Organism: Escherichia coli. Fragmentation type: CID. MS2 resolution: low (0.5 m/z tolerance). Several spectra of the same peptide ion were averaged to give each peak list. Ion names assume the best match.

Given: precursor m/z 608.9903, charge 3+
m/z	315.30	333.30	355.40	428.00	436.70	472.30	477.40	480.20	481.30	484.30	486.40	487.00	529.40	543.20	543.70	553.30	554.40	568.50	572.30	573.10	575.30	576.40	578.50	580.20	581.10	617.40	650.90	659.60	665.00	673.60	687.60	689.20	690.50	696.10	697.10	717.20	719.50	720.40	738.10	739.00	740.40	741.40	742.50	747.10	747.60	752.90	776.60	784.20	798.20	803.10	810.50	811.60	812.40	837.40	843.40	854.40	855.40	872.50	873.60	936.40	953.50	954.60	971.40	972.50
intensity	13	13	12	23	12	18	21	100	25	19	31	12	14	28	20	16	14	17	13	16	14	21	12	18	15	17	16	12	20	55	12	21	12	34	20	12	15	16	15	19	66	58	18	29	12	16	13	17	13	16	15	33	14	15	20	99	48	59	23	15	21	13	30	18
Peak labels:
333.30 y3 +EGK
480.20 y4 +F
740.40 y6 +FL
854.40 y7 +N
953.50 y8 +V
484.30 b4
872.50 b7 +QEM
436.70 b7^2+
486.40 b8^2+ +V
673.60 b11^2+ +NFL
747.10 b12^2+ +F
811.60 b13^2+ +E
575.30 y5-18
428.00 y7^2+ or b7-18^2+
477.40 y8^2+ or b8-18^2+
543.20 b9^2+ or y9^2+
481.30 y4 isotope
855.40 y7 isotope
873.60 b7 isotope
954.60 y8 isotope
Call: KLLEQEMVNFLFEGK (confident)
Mods: none
Matched intensity: 49%
Cleavages seen: 7 of 14
From protein: Probable Fe(2+)-trafficking protein (yggX, P0A8P3)
Protein's organism: Escherichia coli
Order not fixed by the main ion series: K1-E4, Q5-M7, F10-L11, G14-K15